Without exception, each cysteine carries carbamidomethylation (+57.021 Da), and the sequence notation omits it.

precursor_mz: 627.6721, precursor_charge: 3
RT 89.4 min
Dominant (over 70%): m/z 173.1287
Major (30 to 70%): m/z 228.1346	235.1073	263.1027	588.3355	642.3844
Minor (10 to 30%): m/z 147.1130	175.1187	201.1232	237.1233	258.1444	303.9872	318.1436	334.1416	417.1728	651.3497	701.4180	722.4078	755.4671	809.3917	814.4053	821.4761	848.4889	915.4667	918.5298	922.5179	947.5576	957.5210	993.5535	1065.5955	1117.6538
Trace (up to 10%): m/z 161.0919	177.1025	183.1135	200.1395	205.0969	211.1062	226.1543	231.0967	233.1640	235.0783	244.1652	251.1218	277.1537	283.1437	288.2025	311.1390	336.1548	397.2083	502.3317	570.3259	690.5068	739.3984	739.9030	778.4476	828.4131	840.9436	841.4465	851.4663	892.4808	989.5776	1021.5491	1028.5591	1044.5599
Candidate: SLGFTEEGIVFLPKTDK, probability 99%
Modifications: none; Elemental formula: C87H137N19O27; Theoretical neutral mass: 1879.9931 Da; Error: +0.7 ppm; Matched intensity: 30%; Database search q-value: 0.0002; Protein: Prostaglandin-H2 D-isomerase (PTGDS, O02853); Location: 169-185; Precursor neutral mass: 1879.994 Da; Order not shown by the fragments: S1-L2, F4-E7, G8-I9, P13-D16
Peak identities: a2 173.1287; y5 588.3355; b2 201.1232; y8 947.5576; y7 848.4889; y1 147.1130; y10 1117.6538; y6 701.4180; b3 258.1444; y15^2 iso1 841.4465; b2-18 183.1135; y15^2 840.9436; y5-18 570.3259
Likely interfering peptide: DFATVYVEAIK, charge 2, m/z 628.33; its peaks: b2 263.1027; b3 334.1416; y6 722.4078; y7 821.4761; y8 922.5179

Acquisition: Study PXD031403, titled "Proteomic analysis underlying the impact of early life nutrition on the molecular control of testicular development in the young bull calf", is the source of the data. Sample from Bos taurus. The proteins were cleaved with trypsin. Instrument: Q Exactive (fragmentation by HCD).